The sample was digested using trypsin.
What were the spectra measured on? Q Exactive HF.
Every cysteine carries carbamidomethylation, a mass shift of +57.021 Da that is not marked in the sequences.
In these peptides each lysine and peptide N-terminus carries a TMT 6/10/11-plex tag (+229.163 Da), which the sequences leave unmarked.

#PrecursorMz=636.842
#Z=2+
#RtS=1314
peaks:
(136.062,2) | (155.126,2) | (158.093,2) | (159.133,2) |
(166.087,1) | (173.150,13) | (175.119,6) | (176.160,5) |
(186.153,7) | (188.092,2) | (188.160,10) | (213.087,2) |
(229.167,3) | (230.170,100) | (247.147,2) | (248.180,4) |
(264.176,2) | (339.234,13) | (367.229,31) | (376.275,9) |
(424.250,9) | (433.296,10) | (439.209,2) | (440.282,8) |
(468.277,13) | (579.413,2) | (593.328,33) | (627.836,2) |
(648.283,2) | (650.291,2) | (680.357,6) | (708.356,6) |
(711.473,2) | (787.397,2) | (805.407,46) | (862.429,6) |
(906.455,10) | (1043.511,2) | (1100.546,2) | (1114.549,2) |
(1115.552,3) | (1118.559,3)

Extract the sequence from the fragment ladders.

The 2+ precursor ion, m/z 636.842, has neutral mass 1271.669 Da.

y ladder as read from the C-terminus, with water plus a proton (19.018) as the base:
y1 376.275: +357.257 = K(+229.16)
y2 433.296: +57.021 = G
y3 593.328: +160.032 = C(+57.02)
y4 708.356: +115.028 = D
y5 805.407: +97.051 = P
y6 906.455: +101.048 = T
Beyond the last y ion, up to the whole peptide (MH+): 366.22 = H with the terminal +229.16

b series, read from the N-terminus, starting from a proton (1.007):
b1 367.229: +366.222 = H with the terminal +229.16
b2 468.277: +101.048 = T
b4 680.357: +212.080 = maybe D + P; order not shown
From the end of the b ladder to the whole peptide (MH+, less water): 574.31 = a gap (residues unknown)

Peptide match HTPDCGK; calc. mass 1271.670 Da.

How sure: 99%
Identified fragments: 376.275 is y1; 433.296 is y2; 593.328 is y3; 708.356 is y4; 805.407 is y5; 906.455 is y6; 367.229 is b1; 468.277 is b2; 680.357 is b4; 787.397 is y5-H2O; 339.234 is a1; 440.282 is a2; 627.836 is precursor-H2O++; 213.087 is int. PD; 230.170 is cleaved tag